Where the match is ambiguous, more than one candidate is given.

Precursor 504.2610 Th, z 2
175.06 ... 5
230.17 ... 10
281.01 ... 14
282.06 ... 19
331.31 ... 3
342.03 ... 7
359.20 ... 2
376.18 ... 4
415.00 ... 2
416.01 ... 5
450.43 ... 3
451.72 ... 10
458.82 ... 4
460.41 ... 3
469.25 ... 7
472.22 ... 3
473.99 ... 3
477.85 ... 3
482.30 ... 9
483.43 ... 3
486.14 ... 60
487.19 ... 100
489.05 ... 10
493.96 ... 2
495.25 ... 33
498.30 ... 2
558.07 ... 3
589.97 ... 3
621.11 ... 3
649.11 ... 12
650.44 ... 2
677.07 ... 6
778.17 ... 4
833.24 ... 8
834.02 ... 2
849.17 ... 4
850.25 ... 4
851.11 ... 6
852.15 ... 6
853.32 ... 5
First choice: [TMT6plex]-TSAC[Carbamidomethyl]PSR
How sure: 0.95
PTMs: a TMT 6/10/11-plex tag on the N-terminus and carbamidomethylation on C4; Molecular formula: C37[13C]4H71N12[15N]O14S; Calculated monoisotopic mass: 1006.5069 Da; Precursor error: +0.6 ppm; Share of listed intensity explained: 22%; Backbone bonds with an ion: 5 of 6; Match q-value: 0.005
What each peak is: 175.06 -> y1, 342.03 -> y3-NH3, 359.20 -> y3, 489.05 -> b3, 495.25 -> precursor-H2O++, 589.97 -> y5, 621.11 -> a4, 649.11 -> b4, 677.07 -> y6, 833.24 -> b6

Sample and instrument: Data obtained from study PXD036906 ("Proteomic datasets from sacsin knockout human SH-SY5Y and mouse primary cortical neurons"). Taxonomy: Mus musculus. The sample was digested using trypsin. Fragmentation was carried out by CID. The fragment scans are low resolution (about ±0.5 m/z).